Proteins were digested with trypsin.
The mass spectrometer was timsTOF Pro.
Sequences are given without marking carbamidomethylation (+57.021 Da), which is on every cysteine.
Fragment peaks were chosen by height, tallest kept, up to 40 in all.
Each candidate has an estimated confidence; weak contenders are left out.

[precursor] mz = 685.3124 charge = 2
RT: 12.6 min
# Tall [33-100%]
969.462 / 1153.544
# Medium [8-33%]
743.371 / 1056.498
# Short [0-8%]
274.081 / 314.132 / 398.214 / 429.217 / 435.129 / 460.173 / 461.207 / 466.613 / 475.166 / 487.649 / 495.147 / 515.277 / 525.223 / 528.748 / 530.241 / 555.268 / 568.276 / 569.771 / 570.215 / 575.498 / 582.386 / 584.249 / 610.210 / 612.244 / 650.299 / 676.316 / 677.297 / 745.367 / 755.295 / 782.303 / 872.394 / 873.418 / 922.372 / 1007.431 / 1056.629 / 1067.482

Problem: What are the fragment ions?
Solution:
515.277  y(5)
743.371  y(7)
872.394  y(8)
969.462  y(9)
1056.498  y(10)
528.748  y(10)^2
1153.544  y(11)
314.132  b(3)
568.276  y(11)-18^2
676.316  precursor-18^2
570.215  int(PENND)

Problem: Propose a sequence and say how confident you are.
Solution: SEPSPENNDGPVK [99%]

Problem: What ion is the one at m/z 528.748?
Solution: The peak at m/z 528.748 is y(10)^2: the last 10 residues (SPENNDGPVK), charge 2+.